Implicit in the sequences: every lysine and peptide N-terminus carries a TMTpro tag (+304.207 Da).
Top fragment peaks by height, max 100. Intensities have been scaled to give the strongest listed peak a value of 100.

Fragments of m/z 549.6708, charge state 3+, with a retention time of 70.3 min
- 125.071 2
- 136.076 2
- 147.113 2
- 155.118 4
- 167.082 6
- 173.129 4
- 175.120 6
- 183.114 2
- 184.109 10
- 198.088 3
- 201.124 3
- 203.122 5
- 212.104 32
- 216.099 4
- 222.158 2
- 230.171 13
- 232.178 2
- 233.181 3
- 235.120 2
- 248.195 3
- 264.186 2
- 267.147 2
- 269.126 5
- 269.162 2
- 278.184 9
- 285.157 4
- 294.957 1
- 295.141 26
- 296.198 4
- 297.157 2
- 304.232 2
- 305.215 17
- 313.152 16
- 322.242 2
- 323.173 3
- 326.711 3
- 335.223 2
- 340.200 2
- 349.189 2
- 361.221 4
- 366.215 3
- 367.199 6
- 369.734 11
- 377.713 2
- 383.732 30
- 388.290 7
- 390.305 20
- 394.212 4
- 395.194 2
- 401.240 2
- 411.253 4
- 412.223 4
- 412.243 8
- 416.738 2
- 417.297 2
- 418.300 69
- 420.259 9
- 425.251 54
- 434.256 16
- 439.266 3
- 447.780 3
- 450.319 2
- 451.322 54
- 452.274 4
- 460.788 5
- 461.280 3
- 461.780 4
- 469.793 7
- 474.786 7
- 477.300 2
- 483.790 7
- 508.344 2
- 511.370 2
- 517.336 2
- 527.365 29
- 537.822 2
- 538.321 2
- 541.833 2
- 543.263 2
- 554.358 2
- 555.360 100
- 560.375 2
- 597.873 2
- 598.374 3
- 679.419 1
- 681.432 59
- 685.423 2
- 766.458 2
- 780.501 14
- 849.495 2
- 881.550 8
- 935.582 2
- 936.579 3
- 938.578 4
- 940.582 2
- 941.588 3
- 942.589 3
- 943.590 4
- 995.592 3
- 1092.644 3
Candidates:
* IHPNTVMVK 99%
Modifications: only the fixed ones; Formula: C62[13C]14H129N15[15N]4O18S; Calculated mass: 1645.9835 Da; Error: +4.3 ppm; Share of listed intensity explained: 73%; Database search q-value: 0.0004; Protein: Solute carrier family 35 member G2 (Slc35g2, D3YVE8); Protein positions: 17-25; Protein's organism: Mus musculus; Order not fixed by the main ion series: M7-V8
Assignments: [(173.129, "TV-CO internal"), (183.114, "TV-H2O internal"), (184.109, "PN-CO internal"), (198.088, "NT-H2O internal"), (201.124, "TV internal"), (212.104, "PN internal"), (216.099, "NT internal"), (235.120, "HP internal"), (278.184, "b2²⁺"), (295.141, "PNT-H2O internal"), (305.215, "cleaved tag"), (313.152, "PNT internal"), (326.711, "b3²⁺"), (383.732, "b4²⁺"), (390.305, "a1"), (412.223, "PNTV internal"), (418.300, "b1"), (425.251, "b5-H2O²⁺"), (434.256, "b5²⁺"), (451.322, "y1"), (474.786, "b6-H2O²⁺"), (483.790, "b6²⁺"), (527.365, "a2"), (537.822, "y7-H2O²⁺"), (538.321, "y7-H2O²⁺+i"), (543.263, "PNTVM internal"), (555.360, "b2"), (681.432, "y3"), (766.458, "b4"), (780.501, "y4"), (849.495, "b5-H2O"), (881.550, "y5"), (995.592, "y6"), (1092.644, "y7")]

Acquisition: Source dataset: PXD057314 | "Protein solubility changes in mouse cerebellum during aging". Taxon: Mus musculus. The study examines how protein solubility in mouse cerebellum changes with age, profiling soluble and insoluble (insolubilome) tissue fractions. Samples were pooled in one 18-plex TMT set, and each run is one basic pH reverse phase fraction of that pooled mix. The sample: run type: fraction series; material: cerebellum; fraction: 20. The protease here was trypsin. Mass spectrometer: Orbitrap Exploris 480. Fragmentation method: HCD.